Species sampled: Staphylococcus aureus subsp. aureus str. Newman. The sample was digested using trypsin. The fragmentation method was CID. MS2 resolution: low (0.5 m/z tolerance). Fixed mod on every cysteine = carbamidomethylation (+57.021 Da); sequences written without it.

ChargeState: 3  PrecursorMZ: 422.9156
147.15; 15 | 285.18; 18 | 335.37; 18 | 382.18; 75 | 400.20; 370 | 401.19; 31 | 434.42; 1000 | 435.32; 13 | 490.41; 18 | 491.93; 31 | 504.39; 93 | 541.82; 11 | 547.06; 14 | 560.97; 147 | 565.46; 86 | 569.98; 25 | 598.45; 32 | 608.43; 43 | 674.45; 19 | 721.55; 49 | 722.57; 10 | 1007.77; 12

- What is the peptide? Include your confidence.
    HFDLRPAGIIK (near certain)

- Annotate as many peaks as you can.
  147.15 [y1]; 285.18 [b2]; 382.18 [b3-18]; 400.20 [b3]; 401.19 [b3 isotope]; 434.42 [y8(2+)]; 491.93 [y9(2+)]; 504.39 [b9(2+)]; 560.97 [b10(2+)]; 565.46 [y10(2+)]; 598.45 [y6]

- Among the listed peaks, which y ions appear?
  y1, y6, y8, y9 and y10.